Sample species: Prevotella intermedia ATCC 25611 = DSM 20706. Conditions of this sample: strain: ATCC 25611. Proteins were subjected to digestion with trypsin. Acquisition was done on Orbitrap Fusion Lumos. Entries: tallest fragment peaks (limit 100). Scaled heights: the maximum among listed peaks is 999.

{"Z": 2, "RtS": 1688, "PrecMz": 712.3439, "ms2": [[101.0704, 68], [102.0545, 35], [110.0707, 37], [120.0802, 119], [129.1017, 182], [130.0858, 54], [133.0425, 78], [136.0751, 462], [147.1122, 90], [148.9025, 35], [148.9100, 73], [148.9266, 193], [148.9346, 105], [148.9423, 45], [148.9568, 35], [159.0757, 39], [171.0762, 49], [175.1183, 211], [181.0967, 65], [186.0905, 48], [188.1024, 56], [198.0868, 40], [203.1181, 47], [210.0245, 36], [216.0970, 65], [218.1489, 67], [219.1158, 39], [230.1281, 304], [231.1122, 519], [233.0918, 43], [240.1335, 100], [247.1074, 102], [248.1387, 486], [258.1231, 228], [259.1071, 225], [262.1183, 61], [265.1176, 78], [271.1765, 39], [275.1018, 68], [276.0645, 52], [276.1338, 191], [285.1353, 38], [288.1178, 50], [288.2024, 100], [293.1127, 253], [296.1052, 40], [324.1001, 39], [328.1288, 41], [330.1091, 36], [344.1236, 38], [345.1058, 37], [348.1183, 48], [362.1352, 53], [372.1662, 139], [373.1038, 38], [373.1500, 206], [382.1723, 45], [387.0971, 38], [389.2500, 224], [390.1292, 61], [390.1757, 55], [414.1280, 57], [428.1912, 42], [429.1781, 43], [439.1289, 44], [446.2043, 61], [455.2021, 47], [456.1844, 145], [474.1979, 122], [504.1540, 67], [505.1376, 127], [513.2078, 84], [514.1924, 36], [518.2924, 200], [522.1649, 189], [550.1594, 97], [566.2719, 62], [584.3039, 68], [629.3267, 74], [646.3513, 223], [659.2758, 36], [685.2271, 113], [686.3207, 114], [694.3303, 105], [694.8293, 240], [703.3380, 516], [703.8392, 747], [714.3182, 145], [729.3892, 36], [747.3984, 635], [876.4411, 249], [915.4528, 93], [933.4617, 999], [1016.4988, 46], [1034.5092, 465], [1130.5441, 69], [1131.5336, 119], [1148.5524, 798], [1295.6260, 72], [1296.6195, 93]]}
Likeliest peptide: QFNTGETQETLR (confidence 99%)
Mods: none | Molecular formula: C59H94N18O23 | Precursor mass error: -0.5 ppm | Bond coverage: 11 of 11 | Measured neutral mass: 1422.673 Da | Residues the ladder does not order: none
Ion assignments:
ion	m/z
y1	175.1183
y2	288.2024
y3	389.2500
y4	518.2924
y5	646.3513
y6	747.3984
y7	876.4411
y8	933.4617
y9	1034.5092
y10	1148.5524
y11	1295.6260
b2	276.1338
b3	390.1757
y2-NH3	271.1765
y5-NH3	629.3267
y6-H2O	729.3892
y8-H2O	915.4528
y9-H2O	1016.4988
y10-H2O	1130.5441
y10-NH3	1131.5336
y10-NH3²⁺	566.2719
b2-H2O	258.1231
b2-NH3	259.1071
b3-H2O	372.1662
b3-NH3	373.1500
b4-NH3	474.1979
b6-H2O	659.2758
a1	101.0704
a2	248.1387
prec-H2O²⁺	703.3380
internal-TG	159.0757
internal-NT-CO	188.1024
internal-NT-H2O	198.0868
internal-NT	216.0970
internal-FN	262.1183
internal-TGE	288.1178
E immonium	102.0545
F immonium	120.0802
prec-H2O²⁺+i	703.8392
y11+i	1296.6195